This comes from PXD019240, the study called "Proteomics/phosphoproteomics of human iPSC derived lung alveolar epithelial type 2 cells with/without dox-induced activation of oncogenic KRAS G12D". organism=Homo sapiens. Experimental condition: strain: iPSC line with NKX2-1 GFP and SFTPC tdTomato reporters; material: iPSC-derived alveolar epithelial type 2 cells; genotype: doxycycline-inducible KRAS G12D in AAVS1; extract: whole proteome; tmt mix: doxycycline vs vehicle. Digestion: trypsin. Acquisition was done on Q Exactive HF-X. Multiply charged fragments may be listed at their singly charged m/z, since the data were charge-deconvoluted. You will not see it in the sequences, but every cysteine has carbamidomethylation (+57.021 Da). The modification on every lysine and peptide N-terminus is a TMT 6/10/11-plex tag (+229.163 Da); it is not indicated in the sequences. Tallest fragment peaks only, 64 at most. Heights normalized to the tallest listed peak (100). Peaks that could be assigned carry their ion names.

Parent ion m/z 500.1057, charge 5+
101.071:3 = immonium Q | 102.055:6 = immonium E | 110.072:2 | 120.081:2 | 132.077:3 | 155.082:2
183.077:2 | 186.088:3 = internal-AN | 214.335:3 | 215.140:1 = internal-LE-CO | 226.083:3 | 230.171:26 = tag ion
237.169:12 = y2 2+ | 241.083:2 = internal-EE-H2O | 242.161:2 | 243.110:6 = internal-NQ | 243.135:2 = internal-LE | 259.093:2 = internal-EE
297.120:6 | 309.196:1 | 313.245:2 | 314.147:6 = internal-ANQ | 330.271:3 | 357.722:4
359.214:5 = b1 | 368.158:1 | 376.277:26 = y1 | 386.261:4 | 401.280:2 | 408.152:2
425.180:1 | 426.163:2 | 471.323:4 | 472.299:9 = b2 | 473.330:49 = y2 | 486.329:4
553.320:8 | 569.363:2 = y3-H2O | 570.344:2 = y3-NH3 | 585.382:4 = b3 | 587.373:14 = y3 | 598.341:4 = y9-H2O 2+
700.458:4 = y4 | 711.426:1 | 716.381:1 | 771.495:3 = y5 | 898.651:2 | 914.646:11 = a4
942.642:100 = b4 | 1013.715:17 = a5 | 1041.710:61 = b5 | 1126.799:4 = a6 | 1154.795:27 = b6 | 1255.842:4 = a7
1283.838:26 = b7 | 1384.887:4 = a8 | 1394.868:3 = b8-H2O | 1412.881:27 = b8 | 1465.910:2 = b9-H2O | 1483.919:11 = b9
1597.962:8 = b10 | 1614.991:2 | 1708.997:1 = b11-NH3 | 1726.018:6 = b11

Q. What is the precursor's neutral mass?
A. Computed: 2495.492 Da. Method: (m/z − 1.00728) × 5.

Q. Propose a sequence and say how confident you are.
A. ELIKVLEEANQAINPK
ID confidence: 0.99

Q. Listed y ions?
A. y1, y2, y3, y4 and y5.

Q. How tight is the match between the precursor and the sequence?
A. The theoretical value, m/z 500.1059, yields a relative error of -0.4 ppm.